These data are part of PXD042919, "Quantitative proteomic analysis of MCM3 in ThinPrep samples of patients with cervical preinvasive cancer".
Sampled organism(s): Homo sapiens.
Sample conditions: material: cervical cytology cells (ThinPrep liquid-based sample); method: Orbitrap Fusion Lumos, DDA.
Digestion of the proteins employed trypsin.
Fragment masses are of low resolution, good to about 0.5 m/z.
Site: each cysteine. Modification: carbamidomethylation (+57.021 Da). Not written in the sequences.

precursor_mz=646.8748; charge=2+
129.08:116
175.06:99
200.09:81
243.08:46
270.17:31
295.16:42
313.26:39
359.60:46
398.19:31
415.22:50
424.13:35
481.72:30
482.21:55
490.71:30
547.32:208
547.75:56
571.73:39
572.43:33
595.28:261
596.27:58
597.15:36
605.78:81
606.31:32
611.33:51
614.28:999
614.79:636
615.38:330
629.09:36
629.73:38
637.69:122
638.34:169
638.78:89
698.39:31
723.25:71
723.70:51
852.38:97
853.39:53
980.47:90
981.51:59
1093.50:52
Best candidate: AKLQEKPSHVR
Reliability: near certain, 99%
Modified residues: none | Elemental formula: C56H97N19O16 | Calculated mass: 1291.7361 Da | Precursor mass error: -0.8 ppm | Backbone bonds with an ion: 8 of 10 | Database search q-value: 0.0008 | Taxon: Homo sapiens | Neutral mass: 1291.735 Da | Order taken from the database: S8-V10
Peak annotations: [(175.06, "y1"), (595.28, "y5"), (723.25, "y6"), (852.38, "y7"), (980.47, "y8"), (490.71, "y8 2+"), (1093.50, "y9"), (547.32, "y9 2+"), (611.33, "y10 2+"), (200.09, "b2"), (313.26, "b3"), (698.39, "b6"), (398.19, "b7 2+"), (481.72, "y8-H2O 2+"), (295.16, "b3-H2O"), (424.13, "b4-NH3"), (637.69, "precursor-H2O 2+"), (596.27, "y5 isotope"), (853.39, "y7 isotope"), (981.51, "y8 isotope")]